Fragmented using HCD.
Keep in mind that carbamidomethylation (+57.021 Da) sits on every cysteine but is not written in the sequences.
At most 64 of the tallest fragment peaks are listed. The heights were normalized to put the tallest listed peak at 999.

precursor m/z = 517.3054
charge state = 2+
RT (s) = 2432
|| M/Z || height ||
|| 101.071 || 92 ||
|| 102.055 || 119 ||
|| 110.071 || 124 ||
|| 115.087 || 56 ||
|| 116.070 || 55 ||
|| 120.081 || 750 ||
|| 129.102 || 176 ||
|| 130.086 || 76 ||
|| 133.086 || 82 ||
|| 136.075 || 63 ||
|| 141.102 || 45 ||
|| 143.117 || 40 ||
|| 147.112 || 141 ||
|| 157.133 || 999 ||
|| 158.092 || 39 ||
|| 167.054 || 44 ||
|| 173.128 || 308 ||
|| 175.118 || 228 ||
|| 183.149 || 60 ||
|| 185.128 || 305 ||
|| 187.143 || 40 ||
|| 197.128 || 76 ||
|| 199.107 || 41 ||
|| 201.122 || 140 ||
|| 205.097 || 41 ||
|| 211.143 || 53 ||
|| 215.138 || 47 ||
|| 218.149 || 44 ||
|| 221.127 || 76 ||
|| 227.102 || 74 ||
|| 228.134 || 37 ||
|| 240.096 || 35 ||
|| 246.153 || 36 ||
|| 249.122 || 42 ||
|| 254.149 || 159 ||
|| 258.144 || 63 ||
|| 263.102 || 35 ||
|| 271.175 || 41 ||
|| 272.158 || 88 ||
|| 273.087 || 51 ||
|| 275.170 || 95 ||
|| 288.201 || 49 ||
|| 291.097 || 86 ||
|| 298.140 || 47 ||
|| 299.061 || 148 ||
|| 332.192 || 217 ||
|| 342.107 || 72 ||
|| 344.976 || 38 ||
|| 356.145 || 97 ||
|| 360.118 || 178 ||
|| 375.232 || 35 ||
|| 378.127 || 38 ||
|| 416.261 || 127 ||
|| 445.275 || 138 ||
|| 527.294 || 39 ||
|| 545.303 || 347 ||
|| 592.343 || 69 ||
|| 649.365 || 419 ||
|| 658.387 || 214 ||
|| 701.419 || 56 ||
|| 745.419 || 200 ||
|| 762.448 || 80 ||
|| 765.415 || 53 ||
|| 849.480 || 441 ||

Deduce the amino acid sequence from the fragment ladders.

The precursor's neutral mass is 1032.596 Da, given m/z 517.3054 and charge 2+.

y-ion series, C-terminus onward, starting at 19.018 (water plus a proton):
y1 147.112: +128.094 = K
y2 218.149: +71.037 = A
y3 275.170: +57.021 = G
y4 332.192: +57.022 = G
y5 445.275: +113.083 = L/I
y6 592.343: +147.068 = F
y7 649.365: +57.022 = G
y8 762.448: +113.083 = L/I
y9 849.480: +87.032 = S
From the final y ion to the full peptide (MH+): 184.12 = a gap that fits A + L/I (order open)

Stepping through the b ions from the N-terminus, beginning from a proton (1.007):
b2 185.128: +184.121 = a gap that fits A + L/I (order open)
b3 272.158: +87.030 = S

So far the sequence reads [184.121 Da]SLGFLGGAK, with masses in place of the unread parts. Leu and Ile weigh the same, so both are written L.

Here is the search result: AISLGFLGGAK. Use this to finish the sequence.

184.121: AI, 184.121 by calculation
The whole peptide comes to 1032.597 Da, against 1032.596 measured.

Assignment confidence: confident, 99%
Explained peaks: 120.08 (imm F), 129.10 (y1-H2O), 130.09 (y1-NH3), 147.11 (y1), 157.13 (a2), 185.13 (b2), 201.12 (y2-NH3), 205.10 (GF internal), 218.15 (y2), 228.13 (LGG internal), 254.15 (b3-H2O), 258.14 (y3-NH3), 272.16 (b3), 275.17 (y3), 332.19 (y4), 445.28 (y5), 592.34 (y6), 649.37 (y7), 745.42 (y8-NH3), 762.45 (y8), 849.48 (y9)